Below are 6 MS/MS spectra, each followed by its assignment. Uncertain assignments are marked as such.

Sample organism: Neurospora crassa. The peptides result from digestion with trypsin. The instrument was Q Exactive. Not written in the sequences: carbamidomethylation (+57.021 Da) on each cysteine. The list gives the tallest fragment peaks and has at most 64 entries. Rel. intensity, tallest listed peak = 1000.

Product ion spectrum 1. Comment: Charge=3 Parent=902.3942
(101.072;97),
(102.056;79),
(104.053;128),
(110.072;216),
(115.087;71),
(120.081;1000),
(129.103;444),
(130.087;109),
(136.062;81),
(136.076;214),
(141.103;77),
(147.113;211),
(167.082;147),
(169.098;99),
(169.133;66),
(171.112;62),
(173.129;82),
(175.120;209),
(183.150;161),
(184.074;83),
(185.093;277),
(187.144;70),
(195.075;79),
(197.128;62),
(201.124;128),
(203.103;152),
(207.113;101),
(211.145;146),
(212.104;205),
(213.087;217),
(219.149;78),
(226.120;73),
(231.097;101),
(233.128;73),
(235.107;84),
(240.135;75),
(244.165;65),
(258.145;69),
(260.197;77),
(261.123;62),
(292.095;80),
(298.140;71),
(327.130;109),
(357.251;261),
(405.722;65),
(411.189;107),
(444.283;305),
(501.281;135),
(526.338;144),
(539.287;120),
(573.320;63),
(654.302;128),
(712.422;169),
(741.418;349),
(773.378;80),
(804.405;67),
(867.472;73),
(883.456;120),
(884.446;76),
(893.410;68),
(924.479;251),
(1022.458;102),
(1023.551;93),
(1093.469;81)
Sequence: DPNPYFSHGGFMSFVGGS(ph)PAESPLK (prob. 0.99)
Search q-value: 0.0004 | From protein: CBM21 domain-containing protein (NCU08779, U9W3Q8) | Protein positions: 741-765
Assigned peaks: 147.113 y1, 260.197 y2, 357.251 y3, 444.283 y4, 573.320 y5, 741.418 y7, 1022.458 y10, 213.087 b2, 327.130 b3, 129.103 y1-H2O, 130.087 y1-NH3, 405.722 y8-H3PO4²⁺, 924.479 y10-H3PO4, 1023.551 y11-H3PO4, 195.075 b2-H2O, 185.093 a2, 141.103 internal-PA-CO, 169.098 internal-PA, 183.150 internal-PL-CO, 207.113 internal-FS-CO, 211.145 internal-PL, 212.104 internal-PN, 233.128 internal-PY-CO, 235.107 internal-FS, 261.123 internal-PY, 298.140 internal-PAE, 102.056 imm E, 104.053 imm M, 110.072 imm H, 120.081 imm F, 136.076 imm Y

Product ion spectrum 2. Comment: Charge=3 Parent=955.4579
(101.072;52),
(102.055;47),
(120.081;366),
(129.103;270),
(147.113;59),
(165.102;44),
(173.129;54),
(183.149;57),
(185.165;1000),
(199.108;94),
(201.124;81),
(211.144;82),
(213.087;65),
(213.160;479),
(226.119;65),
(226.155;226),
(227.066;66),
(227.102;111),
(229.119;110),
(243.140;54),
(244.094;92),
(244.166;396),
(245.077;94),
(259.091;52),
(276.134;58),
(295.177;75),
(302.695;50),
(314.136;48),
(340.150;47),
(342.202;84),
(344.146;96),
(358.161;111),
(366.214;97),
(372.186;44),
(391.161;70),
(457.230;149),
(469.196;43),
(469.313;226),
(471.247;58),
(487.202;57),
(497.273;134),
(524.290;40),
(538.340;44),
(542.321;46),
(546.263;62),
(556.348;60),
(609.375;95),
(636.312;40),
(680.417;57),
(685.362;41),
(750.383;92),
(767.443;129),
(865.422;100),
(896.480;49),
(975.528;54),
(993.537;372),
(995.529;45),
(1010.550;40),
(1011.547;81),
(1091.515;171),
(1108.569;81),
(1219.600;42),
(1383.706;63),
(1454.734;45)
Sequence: LVEDLEEENKLAFQDPESAAS(ph)PKPK (prob. 0.98)
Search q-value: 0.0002 | From protein: Rho-GTPase-activating protein 8 (NCU09537, Q7S2C4) | Protein positions: 152-176
Assigned peaks: 147.113 y1, 244.166 y2, 469.313 y4, 636.312 y5, 865.422 y8, 1091.515 y10, 546.263 y10²⁺, 213.160 b2, 342.202 b3, 457.230 b4, 1383.706 b12, 129.103 y1-H2O, 226.155 y2-H2O, 538.340 y5-H3PO4, 609.375 y6-H3PO4, 680.417 y7-H3PO4, 767.443 y8-H3PO4, 896.480 y9-H3PO4, 993.537 y10-H3PO4, 497.273 y10-H3PO4²⁺, 1108.569 y11-H3PO4, 1454.734 y14-H3PO4, 185.165 a2, 199.108 internal-PE-CO, 201.124 internal-VE-CO, 213.087 internal-DP, 227.066 internal-ED-H2O, 227.102 internal-PE, 229.119 internal-VE, 244.094 internal-EN, 245.077 internal-ED, 259.091 internal-EE, 276.134 internal-FQ, 314.136 internal-PES, 340.150 internal-EDL-H2O, 344.146 internal-VED, 358.161 internal-EDL, 372.186 internal-ENK, 391.161 internal-FQD, 487.202 internal-EDLE, 101.072 imm Q, 102.055 imm E, 120.081 imm F

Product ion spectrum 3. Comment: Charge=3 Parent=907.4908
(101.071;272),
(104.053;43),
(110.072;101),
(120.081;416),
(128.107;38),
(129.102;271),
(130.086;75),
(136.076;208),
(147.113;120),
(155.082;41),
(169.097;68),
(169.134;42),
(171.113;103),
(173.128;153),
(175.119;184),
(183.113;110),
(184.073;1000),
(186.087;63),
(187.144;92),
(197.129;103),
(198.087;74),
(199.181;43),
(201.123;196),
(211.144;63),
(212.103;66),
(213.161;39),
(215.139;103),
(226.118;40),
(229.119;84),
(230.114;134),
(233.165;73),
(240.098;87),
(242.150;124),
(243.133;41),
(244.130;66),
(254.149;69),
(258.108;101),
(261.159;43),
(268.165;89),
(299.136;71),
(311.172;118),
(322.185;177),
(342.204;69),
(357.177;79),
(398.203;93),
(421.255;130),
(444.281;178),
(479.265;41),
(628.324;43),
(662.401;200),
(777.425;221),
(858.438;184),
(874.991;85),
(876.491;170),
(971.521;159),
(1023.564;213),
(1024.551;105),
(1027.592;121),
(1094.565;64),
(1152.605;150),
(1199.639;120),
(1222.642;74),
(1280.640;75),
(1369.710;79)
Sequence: KLGAEEMVILDLQQEFVDQIVFR (prob. 0.90)
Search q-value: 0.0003 | From protein: Argininosuccinate synthase (arg-1, V5IPG7) | Protein positions: 54-76
Assigned peaks: 175.119 y1, 322.185 y2, 421.255 y3, 662.401 y5, 777.425 y6, 876.491 y7, 1023.564 y8, 1152.605 y9, 628.324 b6, 858.438 b8, 971.521 b9, 1199.639 b11, 240.098 internal-GAE-H2O, 242.150 internal-LGA, 258.108 internal-GAE, 342.204 internal-ILD, 357.177 internal-DLQ, 101.071 imm Q, 104.053 imm M, 120.081 imm F

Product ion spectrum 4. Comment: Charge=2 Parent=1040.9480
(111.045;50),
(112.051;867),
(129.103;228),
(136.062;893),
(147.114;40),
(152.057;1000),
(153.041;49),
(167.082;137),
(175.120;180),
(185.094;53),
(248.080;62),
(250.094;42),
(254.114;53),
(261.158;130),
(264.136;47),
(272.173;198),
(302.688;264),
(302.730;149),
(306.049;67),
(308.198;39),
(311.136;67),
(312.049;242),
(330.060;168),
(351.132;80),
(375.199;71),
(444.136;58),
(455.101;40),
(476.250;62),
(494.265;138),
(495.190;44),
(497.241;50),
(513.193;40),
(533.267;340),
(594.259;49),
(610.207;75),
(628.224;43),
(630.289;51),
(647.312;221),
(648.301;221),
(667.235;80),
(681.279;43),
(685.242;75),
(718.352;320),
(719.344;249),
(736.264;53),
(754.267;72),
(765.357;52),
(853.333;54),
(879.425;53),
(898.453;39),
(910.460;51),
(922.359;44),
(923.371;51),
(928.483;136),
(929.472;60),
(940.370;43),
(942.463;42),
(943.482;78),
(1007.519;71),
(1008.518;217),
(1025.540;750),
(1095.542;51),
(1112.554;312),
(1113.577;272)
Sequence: DGSDS(ph)PSGSVSPPIANGTNNK (prob. 0.70); DGSDSPS(ph)GSVSPPIANGTNNK (prob. 0.15); DGSDSPSGS(ph)VSPPIANGTNNK (prob. 0.10)
Localization is not certain.
From protein: GTP cyclohydrolase 1 (gch-1, P51599) | Protein positions: 8-28
Assigned peaks under the best match: 147.114 y1, 261.158 y2, 375.199 y3, 476.250 y4, 533.267 y5, 647.312 y6, 718.352 y7, 928.483 y9, 1025.540 y10, 1112.554 y11, 129.103 y1-H2O, 630.289 y6-NH3, 910.460 y9-H2O, 1007.519 y10-H2O, 1008.518 y10-NH3, 1095.542 y11-NH3, 444.136 b5-H3PO4, 628.224 b7-H3PO4, 685.242 b8-H3PO4, 308.198 internal-PPI

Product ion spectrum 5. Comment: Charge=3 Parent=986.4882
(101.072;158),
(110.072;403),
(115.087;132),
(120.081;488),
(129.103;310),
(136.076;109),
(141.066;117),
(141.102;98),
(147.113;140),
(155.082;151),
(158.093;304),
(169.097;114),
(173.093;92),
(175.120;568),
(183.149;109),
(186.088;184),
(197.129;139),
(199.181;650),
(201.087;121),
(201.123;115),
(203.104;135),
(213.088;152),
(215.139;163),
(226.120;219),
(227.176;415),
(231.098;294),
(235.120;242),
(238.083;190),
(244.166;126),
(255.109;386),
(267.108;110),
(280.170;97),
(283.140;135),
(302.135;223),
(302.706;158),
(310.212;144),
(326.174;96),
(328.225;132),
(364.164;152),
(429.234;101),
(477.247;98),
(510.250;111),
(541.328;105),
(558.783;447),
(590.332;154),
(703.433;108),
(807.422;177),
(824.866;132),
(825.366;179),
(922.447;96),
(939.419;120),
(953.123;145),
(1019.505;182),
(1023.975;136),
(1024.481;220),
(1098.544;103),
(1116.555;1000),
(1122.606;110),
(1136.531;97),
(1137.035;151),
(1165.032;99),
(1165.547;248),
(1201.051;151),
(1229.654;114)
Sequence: NASGSLSELVT(ph)PHEILLPPDTSGVQSTK (prob. 0.30); NASGS(ph)LSELVTPHEILLPPDTSGVQSTK (prob. 0.20); NASGSLS(ph)ELVTPHEILLPPDTSGVQSTK (prob. 0.20); NAS(ph)GSLSELVTPHEILLPPDTSGVQSTK (prob. 0.15)
Localization is not certain.
From protein: VOC domain-containing protein (NCU02429, Q7S3Y0) | Protein positions: 493-520
Assigned peaks under the best match: 147.113 y1, 807.422 y8, 922.447 y9, 1019.505 y10, 510.250 y10²⁺, 1116.555 y11, 558.783 y11²⁺, 1229.654 y12, 186.088 b2, 129.103 y1-H2O, 1098.544 y11-H2O, 255.109 b3-H2O, 158.093 a2, 364.164 internal-PHE, 429.234 internal-SELV, 477.247 internal-PHEI, 590.332 internal-PHEIL, 101.072 imm Q, 110.072 imm H

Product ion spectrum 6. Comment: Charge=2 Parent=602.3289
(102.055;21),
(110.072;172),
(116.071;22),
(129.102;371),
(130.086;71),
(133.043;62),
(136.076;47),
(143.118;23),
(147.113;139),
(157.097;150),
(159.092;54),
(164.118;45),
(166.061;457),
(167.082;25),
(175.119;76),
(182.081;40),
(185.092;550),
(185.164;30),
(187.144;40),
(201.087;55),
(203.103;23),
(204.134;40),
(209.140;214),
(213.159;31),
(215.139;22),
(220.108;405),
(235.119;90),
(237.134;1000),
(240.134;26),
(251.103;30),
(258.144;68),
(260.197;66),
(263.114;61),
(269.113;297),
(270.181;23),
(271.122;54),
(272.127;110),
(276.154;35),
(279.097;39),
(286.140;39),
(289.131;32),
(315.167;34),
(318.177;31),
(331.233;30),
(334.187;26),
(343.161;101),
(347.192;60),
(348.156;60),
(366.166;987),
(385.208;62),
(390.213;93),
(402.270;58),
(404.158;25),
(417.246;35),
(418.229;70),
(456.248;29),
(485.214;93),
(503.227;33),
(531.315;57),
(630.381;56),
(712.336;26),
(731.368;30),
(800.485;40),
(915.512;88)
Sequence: CKDGIVLAAEK (prob. 0.90)
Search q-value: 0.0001 | From protein: Proteasome subunit alpha type (NCU02493, Q7SG71) | Protein positions: 42-52
Assigned peaks: 147.113 y1, 276.154 y2, 347.192 y3, 418.229 y4, 531.315 y5, 630.381 y6, 800.485 y8, 915.512 y9, 289.131 b2, 404.158 b3, 129.102 y1-H2O, 130.086 y1-NH3, 258.144 y2-H2O, 271.122 b2-H2O, 133.043 a1, 102.055 imm E